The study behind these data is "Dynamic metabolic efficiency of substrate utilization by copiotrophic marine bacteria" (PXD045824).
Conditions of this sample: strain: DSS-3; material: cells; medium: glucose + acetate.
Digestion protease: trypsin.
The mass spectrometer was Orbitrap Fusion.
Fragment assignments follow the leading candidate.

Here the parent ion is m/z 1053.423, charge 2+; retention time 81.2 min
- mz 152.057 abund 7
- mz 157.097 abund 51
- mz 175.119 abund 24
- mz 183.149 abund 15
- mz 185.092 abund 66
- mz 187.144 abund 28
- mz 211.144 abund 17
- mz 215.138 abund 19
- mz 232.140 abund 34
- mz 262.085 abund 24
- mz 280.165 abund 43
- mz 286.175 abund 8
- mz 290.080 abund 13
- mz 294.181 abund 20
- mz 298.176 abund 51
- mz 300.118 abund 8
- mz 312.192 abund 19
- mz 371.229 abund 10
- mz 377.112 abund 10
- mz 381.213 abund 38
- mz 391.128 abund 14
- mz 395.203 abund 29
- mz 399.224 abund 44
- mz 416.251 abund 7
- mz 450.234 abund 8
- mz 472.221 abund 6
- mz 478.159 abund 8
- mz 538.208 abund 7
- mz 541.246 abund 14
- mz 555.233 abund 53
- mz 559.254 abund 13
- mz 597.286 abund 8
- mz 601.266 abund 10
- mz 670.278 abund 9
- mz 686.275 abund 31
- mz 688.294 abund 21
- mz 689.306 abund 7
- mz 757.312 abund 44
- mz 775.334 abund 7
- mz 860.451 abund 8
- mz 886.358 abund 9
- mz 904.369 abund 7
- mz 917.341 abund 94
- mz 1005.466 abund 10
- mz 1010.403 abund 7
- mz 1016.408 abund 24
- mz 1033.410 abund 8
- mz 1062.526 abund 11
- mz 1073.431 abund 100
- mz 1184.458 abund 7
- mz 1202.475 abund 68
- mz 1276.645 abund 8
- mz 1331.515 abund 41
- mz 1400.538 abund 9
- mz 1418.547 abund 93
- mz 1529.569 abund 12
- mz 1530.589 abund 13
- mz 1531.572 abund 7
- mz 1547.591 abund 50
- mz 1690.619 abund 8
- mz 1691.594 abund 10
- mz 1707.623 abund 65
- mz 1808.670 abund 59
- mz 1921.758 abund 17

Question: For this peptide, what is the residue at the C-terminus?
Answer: Arginine [R].

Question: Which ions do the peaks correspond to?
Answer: 175.119 y1 +R, 232.140 y2 +G, 395.203 y3 +Y, 555.233 y4 +C(+57.02), 686.275 y5 +M, 757.312 y6 +A, 917.341 y7 +C(+57.02), 1016.408 y8 +V, 1073.431 y9 +G, 1202.475 y10 +E, 1331.515 y11 +E, 1418.547 y12 +S, 1547.591 y13 +E, 1707.623 y14 +C(+57.02), 1808.670 y15 +T, 1921.758 y16 +L, 185.092 b2 +SP, 298.176 b3 +L, 399.224 b4 +T, 559.254 b5 +C(+57.02), 688.294 b6 +E, 775.334 b7 +S, 904.369 b8 +E, 1033.410 b9 +E, 538.208 y4-NH3, 1184.458 y10-H2O, 1400.538 y12-H2O, 1529.569 y13-H2O, 280.165 b3-H2O, 381.213 b4-H2O, 541.246 b5-H2O, 886.358 b8-H2O, 157.097 a2, 371.229 a4, 183.149 int. PL-CO, 187.144 int. LT-CO, 211.144 int. PL, 215.138 int. LT, 262.085 int. TC(+57.02), 290.080 int. C(+57.02)E, 294.181 int. PLT-H2O, 312.192 int. PLT, 377.112 int. C(+57.02)ES, 391.128 int. TC(+57.02)E, 472.221 int. PLTC(+57.02), 478.159 int. TC(+57.02)ES, 601.266 int. PLTC(+57.02)E

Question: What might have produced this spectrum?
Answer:
* SPLTC(+57.02)ESEEGVC(+57.02)AMC(+57.02)YGR	0.99

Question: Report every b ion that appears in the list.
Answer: b2, b3, b4, b5, b6, b7, b8 and b9.

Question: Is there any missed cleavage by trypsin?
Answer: The peptide contains none.